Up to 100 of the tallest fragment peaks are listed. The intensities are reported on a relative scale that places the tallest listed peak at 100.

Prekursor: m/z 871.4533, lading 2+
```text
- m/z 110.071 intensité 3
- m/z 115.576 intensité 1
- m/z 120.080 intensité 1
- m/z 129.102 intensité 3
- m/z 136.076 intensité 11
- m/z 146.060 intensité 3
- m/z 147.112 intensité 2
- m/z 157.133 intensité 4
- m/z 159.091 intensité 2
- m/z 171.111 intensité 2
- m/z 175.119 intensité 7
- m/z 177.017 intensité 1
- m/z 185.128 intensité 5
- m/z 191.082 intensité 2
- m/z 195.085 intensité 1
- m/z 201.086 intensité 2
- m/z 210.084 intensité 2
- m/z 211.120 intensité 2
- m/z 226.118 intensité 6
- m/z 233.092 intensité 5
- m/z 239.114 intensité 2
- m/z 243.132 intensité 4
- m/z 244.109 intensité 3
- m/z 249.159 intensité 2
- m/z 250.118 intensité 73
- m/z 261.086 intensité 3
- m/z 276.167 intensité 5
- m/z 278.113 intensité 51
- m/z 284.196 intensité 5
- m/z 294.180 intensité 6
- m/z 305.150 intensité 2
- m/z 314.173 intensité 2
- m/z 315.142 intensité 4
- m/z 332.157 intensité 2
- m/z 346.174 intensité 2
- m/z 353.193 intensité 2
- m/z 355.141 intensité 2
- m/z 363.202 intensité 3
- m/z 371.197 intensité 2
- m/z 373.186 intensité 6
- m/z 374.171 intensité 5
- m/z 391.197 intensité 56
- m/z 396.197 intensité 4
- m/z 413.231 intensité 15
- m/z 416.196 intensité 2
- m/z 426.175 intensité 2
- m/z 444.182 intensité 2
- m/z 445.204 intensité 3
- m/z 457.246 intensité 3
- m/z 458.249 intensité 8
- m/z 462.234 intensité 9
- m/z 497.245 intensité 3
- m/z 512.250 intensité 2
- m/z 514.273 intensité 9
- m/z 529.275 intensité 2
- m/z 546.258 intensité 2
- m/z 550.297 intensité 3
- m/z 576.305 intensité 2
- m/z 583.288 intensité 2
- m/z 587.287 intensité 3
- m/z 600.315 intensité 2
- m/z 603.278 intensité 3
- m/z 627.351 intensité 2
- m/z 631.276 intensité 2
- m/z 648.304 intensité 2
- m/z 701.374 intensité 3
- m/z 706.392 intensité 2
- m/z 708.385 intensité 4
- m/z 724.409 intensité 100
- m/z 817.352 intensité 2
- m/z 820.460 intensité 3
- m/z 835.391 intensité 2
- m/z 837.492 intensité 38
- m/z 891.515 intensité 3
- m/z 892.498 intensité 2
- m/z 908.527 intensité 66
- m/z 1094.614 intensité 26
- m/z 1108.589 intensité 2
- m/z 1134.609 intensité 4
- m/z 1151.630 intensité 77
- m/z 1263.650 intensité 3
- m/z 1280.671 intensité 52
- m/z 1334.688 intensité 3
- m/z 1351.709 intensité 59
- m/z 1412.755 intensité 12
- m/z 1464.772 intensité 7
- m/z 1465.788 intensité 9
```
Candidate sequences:
1. NYLAEGWALPITHTR - 99%
Formula: C80H120N22O22
Calculated mass: 1740.8948 Da
Cleavages seen: 12 of 14
Peak assignments:
y1 175.119
y2 276.167
y4 514.273
y5 627.351
y6 724.409
y7 837.492
y8 908.527
y9 1094.614
y10 1151.630
y11 1280.671
y12 1351.709
b2 278.113
b3 391.197
b4 462.234
b6 648.304
y3-NH3 396.197
y4-NH3 497.245
y6-H2O 706.392
y7-NH3 820.460
y10-NH3 1134.609
y11-NH3 1263.650
y12-NH3 1334.688
b2-NH3 261.086
b3-H2O 373.186
b3-NH3 374.171
b4-NH3 445.204
b6-NH3 631.276
b7-NH3 817.352
a2 250.118
a3 363.202
internal-LA-CO 157.133
internal-LA 185.128
internal-AE 201.086
internal-TH-CO 211.120
internal-TH 239.114
internal-GW 244.109
internal-LAE 314.173
internal-GWA 315.142
internal-PITHT 550.297
immonium H 110.071
immonium Y 136.076
immonium W 159.091

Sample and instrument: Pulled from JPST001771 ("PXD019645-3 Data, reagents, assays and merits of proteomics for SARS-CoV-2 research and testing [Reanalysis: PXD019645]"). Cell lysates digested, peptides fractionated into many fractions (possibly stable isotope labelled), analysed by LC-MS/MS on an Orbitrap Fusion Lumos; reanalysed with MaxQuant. The peptides result from digestion with trypsin. Tandem mass spectra were obtained on Orbitrap Fusion Lumos.